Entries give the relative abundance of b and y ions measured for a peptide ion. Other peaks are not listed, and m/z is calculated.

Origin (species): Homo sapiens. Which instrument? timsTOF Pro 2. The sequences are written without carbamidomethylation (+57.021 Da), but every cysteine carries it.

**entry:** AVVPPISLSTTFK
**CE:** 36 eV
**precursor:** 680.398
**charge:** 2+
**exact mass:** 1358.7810
│ m/z │ Abundance (%) │ annotation │
│ 1189.683 │ 22 │ y11 │
│ 1090.614 │ 69 │ y10 │
│ 993.562 │ 56 │ y9 │
│ 896.509 │ 80 │ y8 │
│ 783.425 │ 100 │ y7 │
│ 696.393 │ 47 │ y6 │
│ 664.403 │ 26 │ b7 │
│ 583.309 │ 55 │ y5 │
│ 395.229 │ 39 │ y3 │
│ 294.181 │ 80 │ y2 │
$$$$

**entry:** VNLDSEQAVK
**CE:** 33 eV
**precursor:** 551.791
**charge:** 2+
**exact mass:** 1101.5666
│ m/z │ Abundance (%) │ annotation │
│ 1003.505 │ 53 │ y9 │
│ 889.463 │ 24 │ y8 │
│ 776.378 │ 100 │ y7 │
│ 661.352 │ 67 │ y6 │
│ 658.304 │ 78 │ b6 │
│ 574.320 │ 55 │ y5 │
│ 445.277 │ 71 │ y4 │
│ 327.203 │ 64 │ b3 │
│ 317.218 │ 38 │ y3 │
$$$$

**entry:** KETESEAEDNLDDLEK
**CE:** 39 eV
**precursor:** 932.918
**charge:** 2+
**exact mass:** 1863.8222
│ m/z │ Abundance (%) │ annotation │
│ 1377.602 │ 68 │ y12 │
│ 1161.527 │ 12 │ y10 │
│ 1090.490 │ 54 │ y9 │
│ 1019.416 │ 66 │ b9 │
│ 961.447 │ 68 │ y8 │
│ 904.389 │ 42 │ b8 │
│ 846.420 │ 53 │ y7 │
│ 775.347 │ 30 │ b7 │
│ 704.310 │ 100 │ b6 │
│ 619.293 │ 91 │ y5 │
│ 504.266 │ 84 │ y4 │
│ 488.235 │ 72 │ b4 │
│ 258.145 │ 62 │ b2 │
$$$$

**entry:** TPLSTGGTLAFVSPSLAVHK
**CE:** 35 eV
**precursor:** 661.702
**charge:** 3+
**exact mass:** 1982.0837
│ m/z │ Abundance (%) │ annotation │
│ 1483.827 │ 11 │ y15 │
│ 1155.652 │ 12 │ y11 │
│ 1084.615 │ 58 │ y10 │
│ 1046.552 │ 16 │ b11 │
│ 941.525 │ 44 │ y19^2+ │
│ 937.547 │ 27 │ y9 │
│ 899.483 │ 62 │ b10 │
│ 838.478 │ 29 │ y8 │
│ 828.446 │ 48 │ b9 │
│ 751.446 │ 100 │ y7 │
│ 715.362 │ 30 │ b8 │
│ 654.393 │ 24 │ y6 │
│ 614.314 │ 11 │ b7 │
│ 567.361 │ 19 │ y5 │
│ 557.293 │ 19 │ b6 │
│ 500.271 │ 44 │ b5 │
│ 454.277 │ 44 │ y4 │
│ 399.224 │ 23 │ b4 │
│ 383.240 │ 21 │ y3 │
│ 312.192 │ 17 │ b3 │
│ 284.184 │ 74 │ y5^2+ │
│ 284.172 │ 41 │ y2 │
$$$$

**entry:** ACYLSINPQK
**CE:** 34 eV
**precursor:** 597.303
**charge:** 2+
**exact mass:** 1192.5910
│ m/z │ Abundance (%) │ annotation │
│ 962.531 │ 21 │ y8 │
│ 799.467 │ 48 │ y7 │
│ 686.383 │ 100 │ y6 │
│ 599.351 │ 48 │ y5 │
│ 486.267 │ 74 │ y4 │
│ 395.138 │ 27 │ b3 │
│ 372.224 │ 49 │ y3 │
│ 232.075 │ 44 │ b2 │
$$$$

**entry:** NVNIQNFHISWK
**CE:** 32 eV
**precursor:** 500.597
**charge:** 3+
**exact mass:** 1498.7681
│ m/z │ Abundance (%) │ annotation │
│ 1059.537 │ 27 │ y8 │
│ 931.478 │ 100 │ y7 │
│ 817.436 │ 27 │ y6 │
│ 670.367 │ 14 │ y5 │
│ 533.308 │ 57 │ y4 │
│ 420.224 │ 46 │ y3 │
│ 214.119 │ 83 │ b2 │
$$$$

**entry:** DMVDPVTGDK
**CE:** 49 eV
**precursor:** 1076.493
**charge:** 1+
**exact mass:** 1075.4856
│ m/z │ Abundance (%) │ annotation │
│ 930.387 │ 50 │ b9 │
│ 815.360 │ 22 │ b8 │
│ 758.339 │ 32 │ b7 │
│ 731.357 │ 100 │ y7 │
│ 657.291 │ 38 │ b6 │
│ 616.330 │ 73 │ y6 │
│ 558.223 │ 63 │ b5 │
│ 461.170 │ 45 │ b4 │
│ 420.209 │ 52 │ y4 │
$$$$

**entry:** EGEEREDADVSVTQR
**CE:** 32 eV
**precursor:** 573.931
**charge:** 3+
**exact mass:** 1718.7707
│ m/z │ Abundance (%) │ annotation │
│ 1217.492 │ 67 │ b11 │
│ 1130.460 │ 34 │ b10 │
│ 1119.528 │ 25 │ y10 │
│ 1031.391 │ 87 │ b9 │
│ 990.485 │ 74 │ y9 │
│ 916.364 │ 12 │ b8 │
│ 845.327 │ 51 │ b7 │
│ 804.421 │ 58 │ y7 │
│ 795.871 │ 79 │ y14^2+ │
│ 767.361 │ 62 │ y13^2+ │
│ 702.839 │ 83 │ y12^2+ │
│ 689.394 │ 11 │ y6 │
│ 638.318 │ 97 │ y11^2+ │
│ 590.326 │ 100 │ y5 │
│ 516.199 │ 88 │ b9^2+ │
│ 503.294 │ 93 │ y4 │
│ 404.225 │ 66 │ y3 │
│ 303.178 │ 79 │ y2 │
$$$$

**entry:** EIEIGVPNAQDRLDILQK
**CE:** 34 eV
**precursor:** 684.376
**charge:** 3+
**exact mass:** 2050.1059
│ m/z │ Abundance (%) │ annotation │
│ 1000.579 │ 14 │ y8 │
│ 904.997 │ 14 │ y16^2+ │
│ 840.476 │ 47 │ y15^2+ │
│ 783.934 │ 100 │ y14^2+ │
│ 755.423 │ 34 │ y13^2+ │
│ 729.451 │ 14 │ y6 │
│ 705.889 │ 68 │ y12^2+ │
│ 501.340 │ 48 │ y4 │
│ 485.261 │ 26 │ b4 │
│ 372.177 │ 42 │ b3 │
$$$$